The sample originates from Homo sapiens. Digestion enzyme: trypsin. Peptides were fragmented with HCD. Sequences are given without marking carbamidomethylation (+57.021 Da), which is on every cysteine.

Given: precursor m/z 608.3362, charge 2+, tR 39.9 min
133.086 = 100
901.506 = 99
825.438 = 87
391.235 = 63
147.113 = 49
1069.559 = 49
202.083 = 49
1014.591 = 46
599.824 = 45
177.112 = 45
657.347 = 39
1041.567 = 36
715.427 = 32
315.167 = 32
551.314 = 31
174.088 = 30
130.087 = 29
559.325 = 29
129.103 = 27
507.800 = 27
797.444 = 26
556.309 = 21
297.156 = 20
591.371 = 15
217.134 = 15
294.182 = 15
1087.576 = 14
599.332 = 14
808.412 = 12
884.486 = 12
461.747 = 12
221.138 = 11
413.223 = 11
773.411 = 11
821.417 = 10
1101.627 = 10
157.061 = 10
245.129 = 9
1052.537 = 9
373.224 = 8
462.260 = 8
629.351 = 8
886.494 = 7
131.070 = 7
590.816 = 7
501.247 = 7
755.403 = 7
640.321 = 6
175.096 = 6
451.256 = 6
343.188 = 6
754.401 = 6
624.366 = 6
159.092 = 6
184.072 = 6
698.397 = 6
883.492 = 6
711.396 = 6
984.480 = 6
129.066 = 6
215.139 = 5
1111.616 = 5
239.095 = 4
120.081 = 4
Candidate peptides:
- NSLWRPAPFK - very high, 99%
Mass error: +1.5 ppm
Explained intensity: 76%
Species: Homo sapiens
Interpreted peaks:
133.086 = 100 = n/a
901.506 = 99 = y7
825.438 = 87 = b7
391.235 = 63 = y3
147.113 = 49 = y1
1069.559 = 49 = b9
202.083 = 49 = b2
1014.591 = 46 = y8
599.824 = 45 = precursor-NH3++
177.112 = 45 = n/a
657.347 = 39 = b5
1041.567 = 36 = a9
715.427 = 32 = y6
315.167 = 32 = b3
551.314 = 31 = y9++
174.088 = 30 = a2
130.087 = 29 = y1-NH3
559.325 = 29 = y5
129.103 = 27 = y1-H2O
507.800 = 27 = y8++
797.444 = 26 = a7
556.309 = 21 = n/a
297.156 = 20 = b3-H2O
591.371 = 15 = n/a
217.134 = 15 = internal PF-CO
294.182 = 15 = y2
1087.576 = 14 = n/a
599.332 = 14 = precursor-H2O++
808.412 = 12 = b7-NH3
884.486 = 12 = y7-NH3
461.747 = 12 = b8++
221.138 = 11 = n/a
413.223 = 11 = b7++
773.411 = 11 = n/a
821.417 = 10 = n/a
1101.627 = 10 = y9
157.061 = 10 = n/a
245.129 = 9 = internal PF
1052.537 = 9 = b9-NH3
373.224 = 8 = y3-H2O
462.260 = 8 = n/a
629.351 = 8 = a5
886.494 = 7 = n/a
131.070 = 7 = n/a
590.816 = 7 = n/a
501.247 = 7 = b4
755.403 = 7 = n/a
640.321 = 6 = b5-NH3
175.096 = 6 = n/a
451.256 = 6 = y7++
343.188 = 6 = internal WR
754.401 = 6 = b6
624.366 = 6 = n/a
159.092 = 6 = immonium W
184.072 = 6 = b2-H2O
698.397 = 6 = y6-NH3
883.492 = 6 = n/a
711.396 = 6 = n/a
984.480 = 6 = n/a
129.066 = 6 = n/a
215.139 = 5 = n/a
1111.616 = 5 = n/a
239.095 = 4 = n/a
120.081 = 4 = immonium F